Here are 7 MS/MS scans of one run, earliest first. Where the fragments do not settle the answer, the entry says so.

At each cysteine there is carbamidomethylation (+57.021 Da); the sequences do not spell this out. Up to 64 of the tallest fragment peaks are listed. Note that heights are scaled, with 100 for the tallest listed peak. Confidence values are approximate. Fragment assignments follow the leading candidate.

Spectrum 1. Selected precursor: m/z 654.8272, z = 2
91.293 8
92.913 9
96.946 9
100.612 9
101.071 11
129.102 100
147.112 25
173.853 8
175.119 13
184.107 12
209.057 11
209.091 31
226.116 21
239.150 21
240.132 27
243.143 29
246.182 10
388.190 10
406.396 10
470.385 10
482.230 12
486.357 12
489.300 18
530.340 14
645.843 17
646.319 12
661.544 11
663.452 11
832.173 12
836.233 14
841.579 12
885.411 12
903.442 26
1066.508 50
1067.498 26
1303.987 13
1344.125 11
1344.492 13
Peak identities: 175.119 is y1 | 226.116 is b2-NH3 | 243.143 is b2 | 388.190 is b3-H2O | 530.340 is y4 | 646.319 is precursor-NH3++ | 903.442 is y7 | 1066.508 is y8
Best hit: NKYEDEINKR
Assignment confidence: good, 85%
Other contenders: none close
Precursor mass error: -5.4 ppm
Neutral mass: 1307.640 Da

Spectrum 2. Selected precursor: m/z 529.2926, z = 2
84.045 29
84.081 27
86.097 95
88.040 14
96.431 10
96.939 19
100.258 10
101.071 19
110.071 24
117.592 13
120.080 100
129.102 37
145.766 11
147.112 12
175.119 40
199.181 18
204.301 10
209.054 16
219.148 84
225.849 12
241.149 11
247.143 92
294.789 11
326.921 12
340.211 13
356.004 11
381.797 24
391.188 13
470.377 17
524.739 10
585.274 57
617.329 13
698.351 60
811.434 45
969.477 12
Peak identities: 84.045 is imm. E-H2O | 86.097 is imm. L/I | 110.071 is imm. H | 120.080 is imm. F | 175.119 is y1 | 219.148 is a2 | 247.143 is b2 | 391.188 is y3 | 585.274 is y5 | 698.351 is y6 | 811.434 is y7
Best hit: FVILGHSER
Assignment confidence: firm, 99%
Other contenders: none close
Precursor mass error: -0.9 ppm
Species: Nitrospira moscoviensis
Neutral mass: 1056.571 Da

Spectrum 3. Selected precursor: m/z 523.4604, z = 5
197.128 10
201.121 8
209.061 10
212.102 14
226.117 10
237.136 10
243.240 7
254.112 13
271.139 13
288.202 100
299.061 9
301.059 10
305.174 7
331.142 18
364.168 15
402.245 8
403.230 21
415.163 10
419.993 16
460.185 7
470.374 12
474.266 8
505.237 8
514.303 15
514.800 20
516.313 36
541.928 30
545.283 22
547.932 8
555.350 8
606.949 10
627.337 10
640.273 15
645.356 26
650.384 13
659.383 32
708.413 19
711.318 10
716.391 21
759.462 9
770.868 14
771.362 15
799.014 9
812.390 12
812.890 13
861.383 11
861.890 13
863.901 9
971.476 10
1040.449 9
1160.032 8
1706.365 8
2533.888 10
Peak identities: 288.202 is y2 | 331.142 is b3 | 403.230 is y3 | 460.185 is b4 | 516.313 is y4 | 547.932 is b14+++ | 645.356 is y5 | 716.391 is y6 | 770.868 is b13++ | 812.390 is b7-H2O
Best hit: CGIEIEKHHHEVATAGQAEIDIR
Assignment confidence: good, 90%
Other contenders: none close
Precursor mass error: -4.2 ppm
Species: Nitrospira moscoviensis
Neutral mass: 2612.266 Da

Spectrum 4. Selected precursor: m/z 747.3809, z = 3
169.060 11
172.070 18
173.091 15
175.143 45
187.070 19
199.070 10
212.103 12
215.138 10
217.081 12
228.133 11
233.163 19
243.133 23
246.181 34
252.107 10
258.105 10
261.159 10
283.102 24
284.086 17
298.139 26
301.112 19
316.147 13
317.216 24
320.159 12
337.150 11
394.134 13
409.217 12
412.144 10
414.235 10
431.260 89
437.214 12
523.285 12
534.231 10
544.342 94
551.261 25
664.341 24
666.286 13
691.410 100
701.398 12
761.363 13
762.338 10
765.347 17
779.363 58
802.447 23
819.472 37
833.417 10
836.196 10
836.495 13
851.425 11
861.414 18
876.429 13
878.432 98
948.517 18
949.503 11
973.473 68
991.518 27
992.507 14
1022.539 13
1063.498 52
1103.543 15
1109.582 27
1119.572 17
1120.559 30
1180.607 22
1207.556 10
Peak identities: no ion series assigned
Best hit: not identified
Neutral mass: 2239.121 Da

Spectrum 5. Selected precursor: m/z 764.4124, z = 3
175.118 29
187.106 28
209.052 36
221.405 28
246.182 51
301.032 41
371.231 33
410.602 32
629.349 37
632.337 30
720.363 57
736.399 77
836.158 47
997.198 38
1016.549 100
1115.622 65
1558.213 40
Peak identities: 246.182 is y2 | 371.231 is b3 | 1016.549 is y9 | 1115.622 is y10
Best hit: IKESASYLFHVADIQETIVK
Assignment confidence: tentative, 60%
Other contenders: none close
Neutral mass: 2290.215 Da

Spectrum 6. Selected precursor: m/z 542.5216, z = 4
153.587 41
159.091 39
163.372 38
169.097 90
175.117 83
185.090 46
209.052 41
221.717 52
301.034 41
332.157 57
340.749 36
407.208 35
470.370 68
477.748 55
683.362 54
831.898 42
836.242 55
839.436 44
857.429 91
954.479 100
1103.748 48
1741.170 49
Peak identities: 175.117 is y1 | 477.748 is y8++ | 839.436 is y7-H2O | 857.429 is y7 | 954.479 is y8
Best hit: FLPAYFPFTEPSVEMHVR
Assignment confidence: tentative, 60%
Other contenders: none close
Neutral mass: 2166.057 Da

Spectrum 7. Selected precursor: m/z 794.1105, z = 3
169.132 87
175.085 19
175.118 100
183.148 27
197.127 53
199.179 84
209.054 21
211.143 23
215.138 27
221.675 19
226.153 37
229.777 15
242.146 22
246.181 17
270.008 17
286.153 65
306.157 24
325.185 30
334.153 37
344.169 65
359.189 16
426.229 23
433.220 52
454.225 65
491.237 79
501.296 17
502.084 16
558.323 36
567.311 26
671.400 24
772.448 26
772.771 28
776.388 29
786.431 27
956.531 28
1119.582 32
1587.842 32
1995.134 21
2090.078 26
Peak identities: 199.179 is a2 | 242.146 is y5-H2O++ | 246.181 is y2 | 325.185 is PVQ internal | 454.225 is PVQE internal | 501.296 is y5 | 558.323 is y6 | 567.311 is PVQEI internal | 671.400 is y7 | 786.431 is y8 | 956.531 is y10 | 1119.582 is y11 | 1587.842 is y15
Best hit: ILPVQEIPKGWYGLDIGPASVK
Assignment confidence: good, 90%
Other contenders: none close
Precursor mass error: -4.4 ppm
Species: Nitrospira moscoviensis
Neutral mass: 2379.310 Da

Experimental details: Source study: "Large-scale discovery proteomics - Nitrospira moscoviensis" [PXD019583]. Species of origin: Nitrospira moscoviensis. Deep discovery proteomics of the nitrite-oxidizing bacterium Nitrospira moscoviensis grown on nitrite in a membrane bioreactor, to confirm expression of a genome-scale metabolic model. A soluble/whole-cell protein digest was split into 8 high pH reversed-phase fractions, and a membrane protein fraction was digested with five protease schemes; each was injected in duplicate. The sample: run type: fraction series; strain: M-1; genome: NZ_CP011801.1; material: cells; medium: NOB mineral salts medium with nitrite; setting: membrane bioreactor, steady state; extract: soluble protein fraction, high pH reversed-phase fractionated; fraction: high pH fraction 8. The digestion used trypsin. The mass spectrometer was Q Exactive.